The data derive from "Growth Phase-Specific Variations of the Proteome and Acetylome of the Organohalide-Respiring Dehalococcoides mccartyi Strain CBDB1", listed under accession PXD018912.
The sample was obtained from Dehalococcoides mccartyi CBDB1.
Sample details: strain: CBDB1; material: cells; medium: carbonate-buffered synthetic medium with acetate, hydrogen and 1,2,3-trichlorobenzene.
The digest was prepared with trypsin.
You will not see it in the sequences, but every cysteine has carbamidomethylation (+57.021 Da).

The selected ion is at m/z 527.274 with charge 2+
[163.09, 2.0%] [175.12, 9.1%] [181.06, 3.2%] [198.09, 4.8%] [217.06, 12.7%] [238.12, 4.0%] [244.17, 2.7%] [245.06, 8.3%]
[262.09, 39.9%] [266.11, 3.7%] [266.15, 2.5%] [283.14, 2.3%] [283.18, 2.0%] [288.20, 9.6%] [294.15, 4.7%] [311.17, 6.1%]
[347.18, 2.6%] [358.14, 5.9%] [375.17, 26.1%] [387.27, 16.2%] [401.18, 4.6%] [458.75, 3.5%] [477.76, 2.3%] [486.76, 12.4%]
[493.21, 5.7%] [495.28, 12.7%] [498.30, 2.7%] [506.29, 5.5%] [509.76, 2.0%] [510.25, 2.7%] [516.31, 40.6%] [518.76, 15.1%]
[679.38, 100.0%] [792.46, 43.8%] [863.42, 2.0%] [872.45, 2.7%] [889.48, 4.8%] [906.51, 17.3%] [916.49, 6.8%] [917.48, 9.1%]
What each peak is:
y_1+: 175.12
b_2-CH4SO+: 198.09
b_2-NH3+: 245.06
b_2+: 262.09
y_2+: 288.20
b_3-CH4SO+: 311.17
a_3+: 347.18
b_3-NH3+: 358.14
b_3+: 375.17
y_3+: 387.27
p-CH4SO++: 495.28
y_4-H2O+: 498.30
y_4+: 516.31
p-NH3++: 518.76
y_5+: 679.38
y_6+: 792.46
y_7-NH3+: 889.48
y_7+: 906.51
ID: M(+15.99)NLYEVLR [99%]
Modified residues: oxidation on M1 | Formula: C46H76N12O14S | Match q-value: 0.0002 | Precursor neutral mass: 1052.533 Da | Stretches of unproven order: none